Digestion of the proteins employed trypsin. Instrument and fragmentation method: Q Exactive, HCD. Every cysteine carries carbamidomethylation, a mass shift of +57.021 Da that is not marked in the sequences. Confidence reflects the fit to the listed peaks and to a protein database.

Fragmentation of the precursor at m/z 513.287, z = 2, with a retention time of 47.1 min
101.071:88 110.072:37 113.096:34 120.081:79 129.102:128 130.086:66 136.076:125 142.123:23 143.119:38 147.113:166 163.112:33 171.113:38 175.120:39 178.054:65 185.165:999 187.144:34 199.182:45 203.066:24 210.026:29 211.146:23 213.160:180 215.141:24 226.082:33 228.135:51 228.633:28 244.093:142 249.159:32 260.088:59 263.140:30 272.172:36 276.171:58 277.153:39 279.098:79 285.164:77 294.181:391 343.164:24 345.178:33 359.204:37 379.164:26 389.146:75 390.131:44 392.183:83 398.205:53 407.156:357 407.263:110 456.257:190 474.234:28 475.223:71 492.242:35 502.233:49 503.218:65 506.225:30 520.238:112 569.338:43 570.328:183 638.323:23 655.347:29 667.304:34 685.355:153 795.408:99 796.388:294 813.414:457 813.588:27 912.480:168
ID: LVQDYIFK (secure, 99%)
Calculated mass: 1024.5593 Da
Residues whose order the peaks leave open: none
Ions assigned:
101.071: imm. Q
120.081: imm. F
129.102: y1-H2O
130.086: y1-NH3
136.076: imm. Y
147.113: y1
185.165: a2
213.160: b2
228.135: int(VQ)
244.093: int(QD)
276.171: y2-H2O
277.153: y2-NH3
279.098: int(DY)
294.181: y2
343.164: int(VQD)
392.183: int(DYI)
398.205: y6-H2O 2+
407.156: int(QDY)
407.263: y3
506.225: int(VQDY)
520.238: int(QDYI)
570.328: y4
685.355: y5
795.408: y6-H2O
796.388: y6-NH3
813.414: y6
912.480: y7